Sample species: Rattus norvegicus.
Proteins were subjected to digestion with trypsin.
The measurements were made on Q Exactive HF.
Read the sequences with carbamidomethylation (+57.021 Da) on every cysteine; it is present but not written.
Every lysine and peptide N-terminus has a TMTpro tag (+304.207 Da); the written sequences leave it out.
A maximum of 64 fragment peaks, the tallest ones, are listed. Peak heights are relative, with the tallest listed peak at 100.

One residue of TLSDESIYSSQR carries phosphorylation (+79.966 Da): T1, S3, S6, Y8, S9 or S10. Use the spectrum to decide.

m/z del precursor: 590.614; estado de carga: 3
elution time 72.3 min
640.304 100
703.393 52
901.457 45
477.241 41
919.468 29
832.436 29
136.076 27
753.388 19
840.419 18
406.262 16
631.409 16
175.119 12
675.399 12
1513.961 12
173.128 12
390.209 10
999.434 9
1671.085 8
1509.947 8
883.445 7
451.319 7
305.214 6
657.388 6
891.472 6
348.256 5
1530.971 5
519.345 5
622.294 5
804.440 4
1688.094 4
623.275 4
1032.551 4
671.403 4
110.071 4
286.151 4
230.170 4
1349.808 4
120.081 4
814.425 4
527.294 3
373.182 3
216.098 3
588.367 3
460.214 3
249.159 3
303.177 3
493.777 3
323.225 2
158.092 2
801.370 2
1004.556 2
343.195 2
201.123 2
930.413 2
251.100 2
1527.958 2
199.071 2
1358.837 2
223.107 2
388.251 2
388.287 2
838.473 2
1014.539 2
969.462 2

Evidence: b(1) at 406.262 and b(2) at 519.345. Fits S3. Does not fit T1. Ion evidence (b(4) at 801.370, y(7) at 840.419 and b(5) at 930.413) fits S3, not S6. With the modification on S3 there is a fit to y(5) at 640.304, y(6) at 753.388 and y(7) at 840.419; with it on Y8 there is not. The modification lies on S3, hence TLS(+79.97)DESIYSSQR.

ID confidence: very high
Assignments: 640.304 y(5); 703.393 b(4)-H3PO4; 477.241 y(4); 919.468 b(6)-H3PO4; 832.436 b(5)-H3PO4; 136.076 Imm-Y; 753.388 y(6); 840.419 y(7); 406.262 b(1); 175.119 y(1); 173.128 int(SI-CO); 390.209 y(3); 999.434 b(6)-H2O; 305.214 whole tag; 519.345 b(2); 622.294 y(5)-H2O; 623.275 y(5)-NH3; 1032.551 b(7)-H3PO4; 286.151 y(2)-NH3; 373.182 y(3)-NH3; 216.098 int(SQ); 588.367 b(3)-H3PO4; 460.214 y(4)-NH3; 303.177 y(2); 158.092 y(1)-NH3; 801.370 b(4); 201.123 int(SI); 930.413 b(5); 251.100 int(YS); 223.107 int(YS-CO); 969.462 y(8)